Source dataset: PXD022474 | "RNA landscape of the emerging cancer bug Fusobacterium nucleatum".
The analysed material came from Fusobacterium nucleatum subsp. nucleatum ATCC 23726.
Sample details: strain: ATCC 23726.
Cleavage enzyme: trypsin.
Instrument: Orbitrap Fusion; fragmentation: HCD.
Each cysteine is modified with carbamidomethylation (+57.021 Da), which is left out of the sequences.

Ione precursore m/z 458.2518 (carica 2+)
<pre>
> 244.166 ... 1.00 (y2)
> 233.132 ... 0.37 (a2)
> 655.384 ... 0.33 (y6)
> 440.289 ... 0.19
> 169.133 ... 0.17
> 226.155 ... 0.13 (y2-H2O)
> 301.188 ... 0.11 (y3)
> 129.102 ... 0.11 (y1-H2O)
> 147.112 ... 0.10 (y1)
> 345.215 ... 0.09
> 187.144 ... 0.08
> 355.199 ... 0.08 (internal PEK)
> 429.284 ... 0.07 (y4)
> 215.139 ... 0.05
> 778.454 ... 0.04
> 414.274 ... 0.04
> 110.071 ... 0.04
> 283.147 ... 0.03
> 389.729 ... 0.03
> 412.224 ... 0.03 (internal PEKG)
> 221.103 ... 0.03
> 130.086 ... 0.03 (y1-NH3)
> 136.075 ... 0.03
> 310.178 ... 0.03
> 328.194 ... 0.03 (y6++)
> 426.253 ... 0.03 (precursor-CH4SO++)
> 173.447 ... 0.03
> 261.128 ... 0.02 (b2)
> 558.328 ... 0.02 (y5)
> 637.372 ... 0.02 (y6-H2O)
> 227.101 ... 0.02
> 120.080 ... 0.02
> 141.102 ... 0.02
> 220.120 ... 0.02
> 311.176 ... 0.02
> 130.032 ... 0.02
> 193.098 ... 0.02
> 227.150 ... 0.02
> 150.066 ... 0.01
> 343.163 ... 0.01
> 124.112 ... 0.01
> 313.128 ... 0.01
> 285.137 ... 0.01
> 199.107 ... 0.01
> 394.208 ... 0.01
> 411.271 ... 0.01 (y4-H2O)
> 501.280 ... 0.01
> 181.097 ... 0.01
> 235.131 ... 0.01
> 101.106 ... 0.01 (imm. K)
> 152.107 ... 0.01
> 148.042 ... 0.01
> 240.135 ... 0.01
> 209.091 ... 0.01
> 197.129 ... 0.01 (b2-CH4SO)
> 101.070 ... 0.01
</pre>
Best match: M(ox)IPEKGPK
Assignment confidence: 0.99
Chemical formula: C40H70N10O12S
Theoretical neutral mass: 914.4895 Da
Intensity explained: 67%
Backbone bonds with an ion: 6 of 7
Organism: Fusobacterium nucleatum
Order taken from the database: M1-I2